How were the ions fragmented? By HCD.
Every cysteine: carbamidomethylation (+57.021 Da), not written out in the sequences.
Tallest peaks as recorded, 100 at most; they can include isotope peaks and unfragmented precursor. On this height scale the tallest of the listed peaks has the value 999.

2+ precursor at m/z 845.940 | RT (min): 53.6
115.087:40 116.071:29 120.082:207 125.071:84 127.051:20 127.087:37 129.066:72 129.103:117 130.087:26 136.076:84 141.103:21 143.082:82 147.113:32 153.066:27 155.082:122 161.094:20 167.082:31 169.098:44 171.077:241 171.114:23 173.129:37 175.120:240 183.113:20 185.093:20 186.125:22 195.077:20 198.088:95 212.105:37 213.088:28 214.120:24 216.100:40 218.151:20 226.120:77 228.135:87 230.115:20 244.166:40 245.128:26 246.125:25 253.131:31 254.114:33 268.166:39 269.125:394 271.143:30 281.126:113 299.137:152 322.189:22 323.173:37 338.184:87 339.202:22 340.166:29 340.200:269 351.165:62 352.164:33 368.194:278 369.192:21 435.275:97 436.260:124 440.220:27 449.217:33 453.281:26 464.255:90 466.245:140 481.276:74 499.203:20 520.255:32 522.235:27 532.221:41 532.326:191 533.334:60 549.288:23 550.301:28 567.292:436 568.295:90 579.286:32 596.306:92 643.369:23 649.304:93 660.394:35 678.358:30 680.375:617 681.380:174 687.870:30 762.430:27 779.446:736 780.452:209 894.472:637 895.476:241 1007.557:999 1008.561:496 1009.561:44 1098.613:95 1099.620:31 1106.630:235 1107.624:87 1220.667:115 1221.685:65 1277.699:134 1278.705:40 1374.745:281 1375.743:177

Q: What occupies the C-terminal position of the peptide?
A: Arginine, symbol R.

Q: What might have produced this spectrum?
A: AGSTPGNVLDVLTQYR - fairly confident

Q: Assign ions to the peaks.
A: 127.087 -> internal PG-CO, 129.066 -> b2, 136.076 -> imm Y, 155.082 -> internal PG, 175.120 -> y1, 186.125 -> internal NV-CO, 198.088 -> b3-H2O, 212.105 -> internal TQ-H2O, 214.120 -> internal NV, 216.100 -> b3, 230.115 -> internal TQ, 269.125 -> internal PGN, 271.143 -> internal GNV, 299.137 -> b4-H2O, 338.184 -> y2, 368.194 -> internal PGNV, 449.217 -> y3-NH3, 466.245 -> y3, 481.276 -> internal PGNVL, 567.292 -> y4, 568.295 -> y4 isotope, 596.306 -> internal PGNVLD, 680.375 -> y5, 681.380 -> y5 isotope, 687.870 -> y12²⁺, 779.446 -> y6, 780.452 -> y6 isotope, 894.472 -> y7, 895.476 -> y7 isotope, 1007.557 -> y8, 1008.561 -> y8 isotope, 1009.561 -> y8 2nd isotope, 1106.630 -> y9, 1107.624 -> y9 isotope, 1220.667 -> y10, 1277.699 -> y11, 1278.705 -> y11 isotope, 1374.745 -> y12, 1375.743 -> y12 isotope

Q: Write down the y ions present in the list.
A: y1, y2, y3, y4, y5, y6, y7, y8, y9, y10, y11 and y12.

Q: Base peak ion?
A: That's y8 at m/z 1007.557, in other words the last 8 residues (LDVLTQYR), charge 1+.

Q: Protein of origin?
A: Phospholipase B1, membrane-associated (PLB1, Q6P1J6), residues 407 to 422.

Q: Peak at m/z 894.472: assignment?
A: Identity of m/z 894.472: y7 - the last 7 residues (DVLTQYR), charge 1+.